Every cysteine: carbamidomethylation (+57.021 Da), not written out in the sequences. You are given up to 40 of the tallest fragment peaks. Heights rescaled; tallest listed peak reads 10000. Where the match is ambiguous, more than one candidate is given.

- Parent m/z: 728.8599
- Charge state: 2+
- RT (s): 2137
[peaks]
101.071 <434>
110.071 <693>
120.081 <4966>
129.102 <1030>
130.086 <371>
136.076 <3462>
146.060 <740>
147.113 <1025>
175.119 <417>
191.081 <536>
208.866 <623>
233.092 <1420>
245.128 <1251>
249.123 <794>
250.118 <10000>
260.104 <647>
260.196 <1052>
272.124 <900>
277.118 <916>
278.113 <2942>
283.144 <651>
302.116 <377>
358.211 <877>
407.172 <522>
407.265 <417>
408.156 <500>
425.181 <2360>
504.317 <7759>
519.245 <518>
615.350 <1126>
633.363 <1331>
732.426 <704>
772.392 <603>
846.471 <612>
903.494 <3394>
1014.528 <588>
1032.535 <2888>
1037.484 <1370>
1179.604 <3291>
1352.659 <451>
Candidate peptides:
#1 NYFEGNVEPFIK 0.99
Calculated monoisotopic mass: 1455.7034 Da | Error: +1.2 ppm | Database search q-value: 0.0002 | Protein: Protein disulfide-isomerase (pdam_00000763, A0A3M6TV91) | Location: 341-352 | Neutral mass: 1455.705 Da | Order not fixed by the main ion series: N1-Y2
Ion assignments:
ion	m/z
a2	250.118
y4	504.317
imm F	120.081
imm Y	136.076
y8	903.494
y10	1179.604
b2	278.113
y9	1032.535
b3	425.181
y5	633.363
int. PF	245.128
y5-H2O	615.350
y2	260.196
y1-H2O	129.102
y1	147.113
int. FE	277.118
int. PFI	358.211
int. FE-CO	249.123
y6	732.426
b2-H2O	260.104
y7	846.471
y9-H2O	1014.528
b3-H2O	407.172
b3-NH3	408.156
y3	407.265
y1-NH3	130.086

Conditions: Biological source: Pocillopora acuta. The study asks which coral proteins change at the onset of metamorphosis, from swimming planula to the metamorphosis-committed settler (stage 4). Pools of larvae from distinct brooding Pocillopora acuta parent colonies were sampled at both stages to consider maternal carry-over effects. The sample: material: whole larvae (pool of 10); time: planula larva. Digestion was done with trypsin. Mass spectrometer Q Exactive HF, fragmentation HCD.